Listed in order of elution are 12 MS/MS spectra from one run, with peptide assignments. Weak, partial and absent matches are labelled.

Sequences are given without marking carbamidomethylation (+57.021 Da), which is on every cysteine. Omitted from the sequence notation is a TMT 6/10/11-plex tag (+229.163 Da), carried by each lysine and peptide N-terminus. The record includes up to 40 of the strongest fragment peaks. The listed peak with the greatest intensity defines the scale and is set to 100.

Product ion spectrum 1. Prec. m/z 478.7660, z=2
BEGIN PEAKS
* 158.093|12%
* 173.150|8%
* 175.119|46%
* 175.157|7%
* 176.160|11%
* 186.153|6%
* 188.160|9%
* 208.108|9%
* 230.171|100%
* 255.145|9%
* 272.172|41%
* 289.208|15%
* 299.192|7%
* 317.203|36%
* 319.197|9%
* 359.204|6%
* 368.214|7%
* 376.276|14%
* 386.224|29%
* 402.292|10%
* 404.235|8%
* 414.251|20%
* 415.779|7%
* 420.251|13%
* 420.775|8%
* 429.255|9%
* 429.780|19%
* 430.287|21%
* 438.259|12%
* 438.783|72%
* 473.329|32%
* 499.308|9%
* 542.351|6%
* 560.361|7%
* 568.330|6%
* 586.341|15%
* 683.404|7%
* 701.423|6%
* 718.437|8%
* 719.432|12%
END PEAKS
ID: no confident match

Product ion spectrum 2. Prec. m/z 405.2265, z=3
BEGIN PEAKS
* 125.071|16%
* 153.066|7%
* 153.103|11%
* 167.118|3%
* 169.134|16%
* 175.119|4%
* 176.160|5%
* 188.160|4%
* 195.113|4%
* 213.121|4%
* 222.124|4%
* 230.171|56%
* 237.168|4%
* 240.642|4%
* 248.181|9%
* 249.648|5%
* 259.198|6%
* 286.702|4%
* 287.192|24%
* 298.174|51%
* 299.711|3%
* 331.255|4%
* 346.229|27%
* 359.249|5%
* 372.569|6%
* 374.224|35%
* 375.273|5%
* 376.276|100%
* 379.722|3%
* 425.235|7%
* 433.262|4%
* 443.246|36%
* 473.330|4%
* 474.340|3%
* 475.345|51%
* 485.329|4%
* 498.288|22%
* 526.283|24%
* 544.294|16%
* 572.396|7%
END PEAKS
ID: GSS(+79.97)TPVK
How sure: moderate
Other contenders: GSST(+79.97)PVK [very weak]
The site of the modification is ambiguous.
Fragment ions for the leading candidate: 376.276 [y1+] | 475.345 [y2+] | 572.396 [y3+] | 286.702 [y3++] | 287.192 [b1+] | 374.224 [b2+] | 359.249 [y1-NH3+] | 443.246 [b3-H3PO4+] | 544.294 [b4-H3PO4+] | 259.198 [a1+] | 346.229 [a2+] | 372.569 [precursor-H3PO4+++] | 298.174 [int. TPV] | 230.171 [intact tag]

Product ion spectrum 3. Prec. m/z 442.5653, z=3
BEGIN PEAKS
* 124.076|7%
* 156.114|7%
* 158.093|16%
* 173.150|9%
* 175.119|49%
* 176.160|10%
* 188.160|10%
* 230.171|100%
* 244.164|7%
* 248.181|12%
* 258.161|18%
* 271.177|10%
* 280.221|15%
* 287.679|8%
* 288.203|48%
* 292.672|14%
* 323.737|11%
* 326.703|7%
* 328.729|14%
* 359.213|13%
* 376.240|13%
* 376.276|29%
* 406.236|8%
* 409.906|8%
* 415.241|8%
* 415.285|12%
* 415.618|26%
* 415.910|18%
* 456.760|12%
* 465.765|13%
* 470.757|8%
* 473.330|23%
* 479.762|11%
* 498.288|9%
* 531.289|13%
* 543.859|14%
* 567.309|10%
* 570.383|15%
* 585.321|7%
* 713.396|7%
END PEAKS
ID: ERS(+79.97)LNELR
How sure: very strong
Mods: phosphorylation on S3 | Matched intensity: 49% | Residues whose order the peaks leave open: S3-L4, N5-E6
Fragment ions: 175.119 [y1+] | 288.203 [y2+] | 531.289 [y4+] | 359.213 [b1+] | 258.161 [b2++] | 158.093 [y1-NH3+] | 271.177 [y2-NH3+] | 713.396 [y6-H3PO4+] | 498.288 [b2-NH3+] | 292.672 [b3-H3PO4++] | 406.236 [b5-H3PO4++] | 470.757 [b6-H3PO4++] | 409.906 [precursor-H3PO4+++] | 230.171 [intact tag]

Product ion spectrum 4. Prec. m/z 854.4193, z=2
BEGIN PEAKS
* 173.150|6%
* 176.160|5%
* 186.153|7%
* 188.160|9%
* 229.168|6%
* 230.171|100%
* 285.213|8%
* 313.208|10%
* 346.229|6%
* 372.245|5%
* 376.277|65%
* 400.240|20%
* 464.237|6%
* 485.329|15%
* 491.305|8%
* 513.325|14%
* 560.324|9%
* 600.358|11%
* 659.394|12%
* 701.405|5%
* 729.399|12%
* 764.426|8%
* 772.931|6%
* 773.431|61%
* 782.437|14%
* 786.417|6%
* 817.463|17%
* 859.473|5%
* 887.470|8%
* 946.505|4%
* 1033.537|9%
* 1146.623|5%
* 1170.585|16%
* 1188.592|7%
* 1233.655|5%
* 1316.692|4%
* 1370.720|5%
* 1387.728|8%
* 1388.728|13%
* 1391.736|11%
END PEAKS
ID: M(+15.99)SISEGTVS(+79.97)DK
How sure: very strong
Mods: oxidation on M1 and phosphorylation on S9 | Matched intensity: 57% | Residues whose order the peaks leave open: M1-S2, I3-S9
Fragment ions: 376.277 [y1+] | 491.305 [y2+] | 464.237 [b2+] | 560.324 [y3-H3PO4+] | 659.394 [y4-H3PO4+] | 817.463 [y6-H3PO4+] | 946.505 [y7-H3PO4+] | 1033.537 [y8-H3PO4+] | 1146.623 [y9-H3PO4+] | 1233.655 [y10-H3PO4+] | 400.240 [b2-CH4SO+] | 513.325 [b3-CH4SO+] | 600.358 [b4-CH4SO+] | 729.399 [b5-CH4SO+] | 786.417 [b6-CH4SO+] | 887.470 [b7-CH4SO+] | 230.171 [intact tag]

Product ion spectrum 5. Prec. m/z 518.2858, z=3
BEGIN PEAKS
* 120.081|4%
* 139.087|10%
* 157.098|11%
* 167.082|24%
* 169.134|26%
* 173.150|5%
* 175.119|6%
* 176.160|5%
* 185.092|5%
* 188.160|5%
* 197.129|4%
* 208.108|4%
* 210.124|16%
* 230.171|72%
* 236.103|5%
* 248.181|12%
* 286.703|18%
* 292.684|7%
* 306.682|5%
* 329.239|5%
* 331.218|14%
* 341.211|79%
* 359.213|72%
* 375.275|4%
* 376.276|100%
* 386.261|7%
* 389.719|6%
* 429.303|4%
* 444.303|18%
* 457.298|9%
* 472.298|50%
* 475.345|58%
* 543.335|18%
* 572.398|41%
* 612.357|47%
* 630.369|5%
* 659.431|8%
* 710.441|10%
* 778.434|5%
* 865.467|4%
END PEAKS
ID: EIAS(+79.97)PSSPVK
How sure: strong
Other contenders: EIASPS(+79.97)SPVK [very weak]
The site of the modification is ambiguous.
Mods: phosphorylation on S4 | Matched intensity: 73% | Residues whose order the peaks leave open: S4-S6
Fragment ions for the leading candidate: 376.276 [y1+] | 475.345 [y2+] | 572.398 [y3+] | 286.703 [y3++] | 659.431 [y4+] | 359.213 [b1+] | 472.298 [b2+] | 543.335 [b3+] | 612.357 [b4-H3PO4+] | 331.218 [a1+] | 444.303 [a2+] | 157.098 [int. PS-CO] | 167.082 [int. PS-H2O] | 169.134 [int. PV-CO] | 185.092 [int. PS] | 197.129 [int. PV] | 230.171 [intact tag]

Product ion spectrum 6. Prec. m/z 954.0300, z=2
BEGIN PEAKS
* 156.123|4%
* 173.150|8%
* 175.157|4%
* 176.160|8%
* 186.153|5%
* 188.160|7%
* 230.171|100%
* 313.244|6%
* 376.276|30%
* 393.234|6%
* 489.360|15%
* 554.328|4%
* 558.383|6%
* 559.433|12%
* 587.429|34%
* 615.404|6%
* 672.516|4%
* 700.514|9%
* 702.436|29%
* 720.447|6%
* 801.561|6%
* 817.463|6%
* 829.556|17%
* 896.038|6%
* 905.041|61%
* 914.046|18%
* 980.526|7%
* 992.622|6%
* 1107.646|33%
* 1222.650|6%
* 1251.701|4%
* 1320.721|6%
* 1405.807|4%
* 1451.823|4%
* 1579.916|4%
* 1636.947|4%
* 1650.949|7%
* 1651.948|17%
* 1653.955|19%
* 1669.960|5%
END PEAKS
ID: KLEYDSGS(+79.97)LK
How sure: very strong
Mods: phosphorylation on S8 | Matched intensity: 74% | Residues whose order the peaks leave open: S6-G7
Fragment ions: 376.276 [y1+] | 489.360 [y2+] | 587.429 [b1+] | 700.514 [b2+] | 829.556 [b3+] | 992.622 [b4+] | 1107.646 [b5+] | 554.328 [b5++] | 1251.701 [b7+] | 558.383 [y3-H3PO4+] | 615.404 [y4-H3PO4+] | 702.436 [y5-H3PO4+] | 817.463 [y6-H3PO4+] | 980.526 [y7-H3PO4+] | 1222.650 [y9-H3PO4+] | 1320.721 [b8-H3PO4+] | 559.433 [a1+] | 672.516 [a2+] | 801.561 [a3+] | 905.041 [precursor-H3PO4++] | 230.171 [intact tag]

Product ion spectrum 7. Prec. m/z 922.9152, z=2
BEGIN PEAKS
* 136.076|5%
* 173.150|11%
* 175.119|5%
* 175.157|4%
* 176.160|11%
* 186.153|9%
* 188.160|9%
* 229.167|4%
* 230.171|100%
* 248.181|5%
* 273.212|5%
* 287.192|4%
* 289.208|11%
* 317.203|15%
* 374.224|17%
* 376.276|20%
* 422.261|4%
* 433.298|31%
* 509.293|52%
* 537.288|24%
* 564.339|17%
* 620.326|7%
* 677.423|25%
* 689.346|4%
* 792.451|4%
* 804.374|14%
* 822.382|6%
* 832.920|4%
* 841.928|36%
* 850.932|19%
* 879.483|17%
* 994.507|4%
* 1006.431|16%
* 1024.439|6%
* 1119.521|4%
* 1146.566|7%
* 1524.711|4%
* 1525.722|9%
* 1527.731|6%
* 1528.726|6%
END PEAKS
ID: SGYM(+15.99)S(+79.97)DSDLMGK
How sure: very strong
Mods: oxidation on M4 and phosphorylation on S5 | Matched intensity: 62% | Residues whose order the peaks leave open: M4-S5
Fragment ions: 376.276 [y1+] | 433.298 [y2+] | 564.339 [y3+] | 677.423 [y4+] | 792.451 [y5+] | 879.483 [y6+] | 994.507 [y7+] | 317.203 [b1+] | 374.224 [b2+] | 537.288 [b3+] | 620.326 [b4-CH4SO+] | 289.208 [a1+] | 509.293 [a3+] | 136.076 [Imm-Y] | 230.171 [intact tag]

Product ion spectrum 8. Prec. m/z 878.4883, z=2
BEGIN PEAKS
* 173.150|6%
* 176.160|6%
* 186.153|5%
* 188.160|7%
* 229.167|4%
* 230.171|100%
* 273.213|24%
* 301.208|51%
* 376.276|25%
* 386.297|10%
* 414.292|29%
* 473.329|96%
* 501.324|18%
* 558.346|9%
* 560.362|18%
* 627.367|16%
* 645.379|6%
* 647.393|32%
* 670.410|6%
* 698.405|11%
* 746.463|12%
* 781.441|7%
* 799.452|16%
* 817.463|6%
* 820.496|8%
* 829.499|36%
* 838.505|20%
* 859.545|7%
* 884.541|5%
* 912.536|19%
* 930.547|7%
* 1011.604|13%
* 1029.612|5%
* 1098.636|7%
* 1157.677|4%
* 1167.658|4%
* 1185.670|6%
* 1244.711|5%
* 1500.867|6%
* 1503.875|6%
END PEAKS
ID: ALSGSAT(+79.97)LVSSPK
How sure: strong
Other contenders: ALSGS(+79.97)ATLVSSPK [very weak]
The site of the modification is ambiguous.
Mods: phosphorylation on T7 | Matched intensity: 84% | Residues whose order the peaks leave open: A6-T7
Fragment ions for the leading candidate: 376.276 [y1+] | 473.329 [y2+] | 560.362 [y3+] | 647.393 [y4+] | 746.463 [y5+] | 859.545 [y6+] | 301.208 [b1+] | 414.292 [b2+] | 501.324 [b3+] | 558.346 [b4+] | 645.379 [b5+] | 1157.677 [y10-H3PO4+] | 1244.711 [y11-H3PO4+] | 627.367 [b5-H2O+] | 698.405 [b6-H2O+] | 799.452 [b7-H3PO4+] | 912.536 [b8-H3PO4+] | 1011.604 [b9-H3PO4+] | 1098.636 [b10-H3PO4+] | 1185.670 [b11-H3PO4+] | 273.213 [a1+] | 386.297 [a2+] | 829.499 [precursor-H3PO4++] | 230.171 [intact tag]

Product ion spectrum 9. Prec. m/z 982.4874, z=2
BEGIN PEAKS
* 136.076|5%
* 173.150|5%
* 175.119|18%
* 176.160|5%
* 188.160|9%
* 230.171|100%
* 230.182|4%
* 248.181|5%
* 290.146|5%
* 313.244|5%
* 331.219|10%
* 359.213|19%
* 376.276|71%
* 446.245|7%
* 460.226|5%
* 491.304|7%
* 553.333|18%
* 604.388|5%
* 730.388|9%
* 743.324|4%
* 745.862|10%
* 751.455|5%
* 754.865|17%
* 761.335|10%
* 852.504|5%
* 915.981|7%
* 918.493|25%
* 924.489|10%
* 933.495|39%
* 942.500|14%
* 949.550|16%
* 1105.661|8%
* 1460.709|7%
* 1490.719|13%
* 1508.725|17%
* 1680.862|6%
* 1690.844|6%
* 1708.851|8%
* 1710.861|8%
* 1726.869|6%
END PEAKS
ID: ESS(+79.97)MDRPTFLDK
How sure: strong
Mods: phosphorylation on S3 | Matched intensity: 62% | Residues whose order the peaks leave open: S3-D5
Fragment ions: 376.276 [y1+] | 491.304 [y2+] | 604.388 [y3+] | 751.455 [y4+] | 852.504 [y5+] | 949.550 [y6+] | 1105.661 [y7+] | 553.333 [y7++] | 359.213 [b1+] | 446.245 [b2+] | 761.335 [b5-H3PO4+] | 1490.719 [b11-H3PO4+] | 745.862 [b11-H3PO4++] | 331.219 [a1+] | 933.495 [precursor-H3PO4++] | 230.171 [intact tag]

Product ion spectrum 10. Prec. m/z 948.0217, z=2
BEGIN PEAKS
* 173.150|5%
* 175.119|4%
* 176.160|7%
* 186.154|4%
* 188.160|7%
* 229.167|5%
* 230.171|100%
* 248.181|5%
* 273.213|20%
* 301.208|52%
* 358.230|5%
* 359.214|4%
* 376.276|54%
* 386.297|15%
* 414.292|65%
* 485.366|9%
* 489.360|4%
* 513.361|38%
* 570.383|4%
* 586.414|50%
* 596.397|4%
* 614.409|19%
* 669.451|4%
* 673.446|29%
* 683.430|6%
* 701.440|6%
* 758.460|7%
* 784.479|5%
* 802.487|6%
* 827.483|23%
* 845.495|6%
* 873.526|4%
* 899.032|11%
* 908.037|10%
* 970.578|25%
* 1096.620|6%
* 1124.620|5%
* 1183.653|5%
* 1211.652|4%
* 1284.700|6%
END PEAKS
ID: ALVTSGS(+79.97)PAESPLK
How sure: very strong
Mods: phosphorylation on S7 | Matched intensity: 89% | Residues whose order the peaks leave open: none
Fragment ions: 376.276 [y1+] | 489.360 [y2+] | 586.414 [y3+] | 673.446 [y4+] | 802.487 [y5+] | 873.526 [y6+] | 970.578 [y7+] | 301.208 [b1+] | 414.292 [b2+] | 513.361 [b3+] | 614.409 [b4+] | 701.440 [b5+] | 758.460 [b6+] | 784.479 [y5-H2O+] | 1096.620 [y9-H3PO4+] | 1183.653 [y10-H3PO4+] | 1284.700 [y11-H3PO4+] | 596.397 [b4-H2O+] | 683.430 [b5-H2O+] | 827.483 [b7-H3PO4+] | 1124.620 [b10-H3PO4+] | 1211.652 [b11-H3PO4+] | 273.213 [a1+] | 386.297 [a2+] | 485.366 [a3+] | 899.032 [precursor-H3PO4++] | 230.171 [intact tag]

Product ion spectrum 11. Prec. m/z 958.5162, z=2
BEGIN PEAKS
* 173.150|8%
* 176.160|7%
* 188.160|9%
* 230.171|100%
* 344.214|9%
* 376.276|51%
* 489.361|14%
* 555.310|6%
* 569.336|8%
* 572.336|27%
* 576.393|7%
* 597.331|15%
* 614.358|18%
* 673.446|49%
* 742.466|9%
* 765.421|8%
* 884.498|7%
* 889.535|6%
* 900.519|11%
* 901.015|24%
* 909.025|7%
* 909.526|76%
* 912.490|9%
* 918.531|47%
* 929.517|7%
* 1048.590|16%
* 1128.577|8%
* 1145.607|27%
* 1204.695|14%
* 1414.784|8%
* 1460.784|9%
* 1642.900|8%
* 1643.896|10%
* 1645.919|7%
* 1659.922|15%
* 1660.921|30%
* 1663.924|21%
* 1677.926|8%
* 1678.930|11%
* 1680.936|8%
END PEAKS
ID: NNRPAFFS(+79.97)PSLK
How sure: very strong
Mods: phosphorylation on S8 | Matched intensity: 57% | Residues whose order the peaks leave open: N2-R3, P4-F6, F7-S8
Fragment ions: 376.276 [y1+] | 489.361 [y2+] | 576.393 [y3+] | 673.446 [y4+] | 344.214 [b1+] | 614.358 [b3+] | 929.517 [b6+] | 742.466 [y5-H3PO4+] | 889.535 [y6-H3PO4+] | 1204.695 [y9-H3PO4+] | 597.331 [b3-NH3+] | 765.421 [b5-NH3+] | 912.490 [b6-NH3+] | 1145.607 [b8-H3PO4+] | 909.526 [precursor-H3PO4++] | 230.171 [intact tag]

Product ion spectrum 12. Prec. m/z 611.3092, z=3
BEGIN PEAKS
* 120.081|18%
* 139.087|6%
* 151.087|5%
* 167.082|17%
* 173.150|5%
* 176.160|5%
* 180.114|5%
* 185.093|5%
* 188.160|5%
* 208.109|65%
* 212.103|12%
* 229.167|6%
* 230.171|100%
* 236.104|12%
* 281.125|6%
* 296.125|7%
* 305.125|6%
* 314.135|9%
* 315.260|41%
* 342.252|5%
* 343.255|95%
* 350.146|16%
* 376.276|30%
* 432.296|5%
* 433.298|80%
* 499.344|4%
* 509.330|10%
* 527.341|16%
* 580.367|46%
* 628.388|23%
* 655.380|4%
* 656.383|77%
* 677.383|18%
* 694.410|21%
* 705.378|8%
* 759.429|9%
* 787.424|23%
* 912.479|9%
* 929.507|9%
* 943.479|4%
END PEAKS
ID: IPSEMSS(+79.97)PNFGK
How sure: moderate
Other contenders: IPSEMS(+79.97)SPNFGK [very weak]
The site of the modification is ambiguous.
Fragment ions for the leading candidate: 376.276 [y1+] | 433.298 [y2+] | 580.367 [y3+] | 694.410 [y4+] | 343.255 [b1+] | 527.341 [b3+] | 656.383 [b4+] | 787.424 [b5+] | 677.383 [y4-NH3+] | 509.330 [b3-H2O+] | 943.479 [b7-H3PO4+] | 315.260 [a1+] | 499.344 [a3+] | 628.388 [a4+] | 759.429 [a5+] | 167.082 [int. PS-H2O] | 185.093 [int. PS] | 212.103 [int. PN] | 296.125 [int. PSE-H2O] | 314.135 [int. PSE] | 120.081 [Imm-F] | 230.171 [intact tag]

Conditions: This one is from Mus musculus. Peptides were generated by digestion with trypsin. Setup: Q Exactive, HCD.